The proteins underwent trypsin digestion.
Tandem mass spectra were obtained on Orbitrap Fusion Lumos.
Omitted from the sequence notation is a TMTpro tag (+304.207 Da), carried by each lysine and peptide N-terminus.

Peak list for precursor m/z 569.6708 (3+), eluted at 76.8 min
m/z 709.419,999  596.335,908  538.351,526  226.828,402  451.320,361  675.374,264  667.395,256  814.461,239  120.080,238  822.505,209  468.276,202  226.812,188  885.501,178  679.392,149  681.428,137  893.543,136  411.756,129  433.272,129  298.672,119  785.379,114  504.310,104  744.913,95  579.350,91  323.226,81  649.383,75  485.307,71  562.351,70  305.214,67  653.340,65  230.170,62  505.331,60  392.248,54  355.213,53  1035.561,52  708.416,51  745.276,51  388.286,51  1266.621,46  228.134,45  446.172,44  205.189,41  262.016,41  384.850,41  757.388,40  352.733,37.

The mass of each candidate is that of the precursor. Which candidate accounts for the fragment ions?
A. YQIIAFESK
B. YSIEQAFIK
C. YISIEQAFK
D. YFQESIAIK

YQIIAFESK (A). For the b and y ions, the match counts are 10 for A, 2 for B, 2 for C and 2 for D.

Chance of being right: 0.99
Peak labels: 120.080 [Imm-F]; 305.214 [tag ion]; 451.320 [y1]; 468.276 [b1]; 538.351 [y2]; 596.335 [b2]; 649.383 [y3-H2O]; 667.395 [y3]; 681.428 [a3]; 709.419 [b3]; 814.461 [y4]; 822.505 [b4]; 885.501 [y5]; 893.543 [b5]